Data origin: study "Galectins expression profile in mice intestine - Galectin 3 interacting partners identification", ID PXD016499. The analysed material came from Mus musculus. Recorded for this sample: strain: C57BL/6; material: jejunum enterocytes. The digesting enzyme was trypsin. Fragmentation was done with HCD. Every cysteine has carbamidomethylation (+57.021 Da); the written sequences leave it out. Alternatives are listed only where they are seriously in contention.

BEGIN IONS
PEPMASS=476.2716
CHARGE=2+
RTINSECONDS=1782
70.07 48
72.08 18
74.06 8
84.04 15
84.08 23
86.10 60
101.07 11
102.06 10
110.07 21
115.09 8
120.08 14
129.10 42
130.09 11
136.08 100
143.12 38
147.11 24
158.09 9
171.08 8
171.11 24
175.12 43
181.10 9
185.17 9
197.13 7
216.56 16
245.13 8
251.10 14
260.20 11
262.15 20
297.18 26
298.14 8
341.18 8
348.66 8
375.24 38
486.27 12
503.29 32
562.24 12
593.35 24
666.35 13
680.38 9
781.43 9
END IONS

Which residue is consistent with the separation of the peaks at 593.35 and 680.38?
The match is serine (S): gap 87.03, residue mass 87.03.

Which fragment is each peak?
{"175.12": "y1 +R", "593.35": "y5", "297.18": "y5(2+)", "680.38": "y6 +S", "781.43": "y7 +T", "171.11": "b2 +GL", "158.09": "y1-NH3", "341.18": "b4-H2O", "143.12": "a2", "70.07": "P immonium", "74.06": "T immonium", "86.10": "L/I immonium", "110.07": "H immonium"}

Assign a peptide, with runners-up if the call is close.
  GLTSPLAHR (98%)

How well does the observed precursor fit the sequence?
The m/z should be 476.2722 in theory, so the error is -1.2 ppm.

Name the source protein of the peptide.
General transcription factor 3C polypeptide 2 (Gtf3c2, Q8BL74), residues 864 to 872.

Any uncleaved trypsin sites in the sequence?
No site was missed.